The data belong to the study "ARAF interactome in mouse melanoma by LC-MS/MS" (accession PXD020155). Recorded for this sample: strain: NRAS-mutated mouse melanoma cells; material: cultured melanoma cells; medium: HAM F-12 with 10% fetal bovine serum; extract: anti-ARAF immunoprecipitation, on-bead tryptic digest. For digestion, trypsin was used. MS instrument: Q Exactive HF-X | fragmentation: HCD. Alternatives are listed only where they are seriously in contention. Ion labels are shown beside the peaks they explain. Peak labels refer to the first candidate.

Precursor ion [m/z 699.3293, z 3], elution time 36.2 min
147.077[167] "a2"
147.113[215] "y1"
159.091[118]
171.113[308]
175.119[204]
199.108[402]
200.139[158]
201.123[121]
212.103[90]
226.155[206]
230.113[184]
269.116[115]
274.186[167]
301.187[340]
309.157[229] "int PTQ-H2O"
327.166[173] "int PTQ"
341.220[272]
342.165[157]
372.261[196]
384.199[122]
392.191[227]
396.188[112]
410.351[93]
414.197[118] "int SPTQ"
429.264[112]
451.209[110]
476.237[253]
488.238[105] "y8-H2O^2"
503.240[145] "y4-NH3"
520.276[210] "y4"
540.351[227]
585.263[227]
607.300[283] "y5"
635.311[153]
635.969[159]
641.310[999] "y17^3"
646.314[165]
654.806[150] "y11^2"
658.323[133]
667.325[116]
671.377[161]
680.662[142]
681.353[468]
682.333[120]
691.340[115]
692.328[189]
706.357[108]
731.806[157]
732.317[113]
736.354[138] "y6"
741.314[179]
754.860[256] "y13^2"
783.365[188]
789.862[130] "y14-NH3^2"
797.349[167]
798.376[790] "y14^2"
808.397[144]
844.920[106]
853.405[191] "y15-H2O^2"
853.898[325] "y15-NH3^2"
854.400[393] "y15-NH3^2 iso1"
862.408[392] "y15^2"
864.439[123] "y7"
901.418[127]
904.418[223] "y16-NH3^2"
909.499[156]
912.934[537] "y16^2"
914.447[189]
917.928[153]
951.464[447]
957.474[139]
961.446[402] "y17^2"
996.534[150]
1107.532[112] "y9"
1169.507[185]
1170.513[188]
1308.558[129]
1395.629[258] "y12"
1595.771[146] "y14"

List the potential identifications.
1. SSPTQSLSNSNEKESPFEK (confident, 99%)